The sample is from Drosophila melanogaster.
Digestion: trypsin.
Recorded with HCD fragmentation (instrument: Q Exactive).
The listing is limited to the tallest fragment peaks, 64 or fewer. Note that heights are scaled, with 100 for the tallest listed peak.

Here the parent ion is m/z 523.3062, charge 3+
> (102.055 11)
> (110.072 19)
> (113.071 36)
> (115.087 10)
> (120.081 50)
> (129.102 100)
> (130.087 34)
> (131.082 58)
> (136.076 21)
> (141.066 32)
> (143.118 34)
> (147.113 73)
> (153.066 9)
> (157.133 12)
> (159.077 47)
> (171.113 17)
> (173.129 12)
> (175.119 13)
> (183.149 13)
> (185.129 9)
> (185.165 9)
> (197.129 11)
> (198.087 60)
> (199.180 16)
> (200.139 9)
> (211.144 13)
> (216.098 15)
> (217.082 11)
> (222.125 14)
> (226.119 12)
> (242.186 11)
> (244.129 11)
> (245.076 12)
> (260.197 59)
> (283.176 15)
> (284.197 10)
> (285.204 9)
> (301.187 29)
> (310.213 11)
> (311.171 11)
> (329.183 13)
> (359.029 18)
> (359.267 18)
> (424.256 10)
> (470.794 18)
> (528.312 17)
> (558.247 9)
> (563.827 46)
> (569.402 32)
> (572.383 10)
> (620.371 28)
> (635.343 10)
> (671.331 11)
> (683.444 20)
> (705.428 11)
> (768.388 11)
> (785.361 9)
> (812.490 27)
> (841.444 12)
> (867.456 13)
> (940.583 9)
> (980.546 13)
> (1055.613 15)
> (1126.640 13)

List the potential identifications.
GTGLIADKENPLVLK (confidence 99%)

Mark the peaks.
102.055 immonium E | 129.102 y1-H2O | 130.087 y1-NH3 | 131.082 a2 | 141.066 b2-H2O | 143.118 int. GL-CO | 147.113 y1 | 157.133 int. IA-CO | 159.077 b2 | 171.113 int. GL | 183.149 int. PL-CO | 185.129 int. IA | 198.087 b3-H2O | 211.144 int. PL | 216.098 b3 | 242.186 y2-H2O | 244.129 int. DK | 260.197 y2 | 284.197 int. GLI | 285.204 y5++ | 301.187 a4 | 310.213 int. PLV | 311.171 b4-H2O | 329.183 b4 | 359.267 y3 | 424.256 b5-H2O | 470.794 y8++ | 528.312 y9++ | 563.827 y10++ | 569.402 y5 | 620.371 y11++ | 683.444 y6 | 705.428 y13++ | 812.490 y7 | 867.456 b9-H2O | 940.583 y8 | 1055.613 y9 | 1126.640 y10

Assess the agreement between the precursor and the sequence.
m/z calculated: 523.3066. Resulting error: -0.9 ppm.

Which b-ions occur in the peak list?
b2, b3 and b4.

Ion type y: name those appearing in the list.
y1, y2, y3, y5, y6, y7, y8, y9, y10, y11 and y13.

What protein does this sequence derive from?
Dolichyl-diphosphooligosaccharide--protein glycosyltransferase 48 kDa subunit (Ost48, Q24319), residues 182 to 196.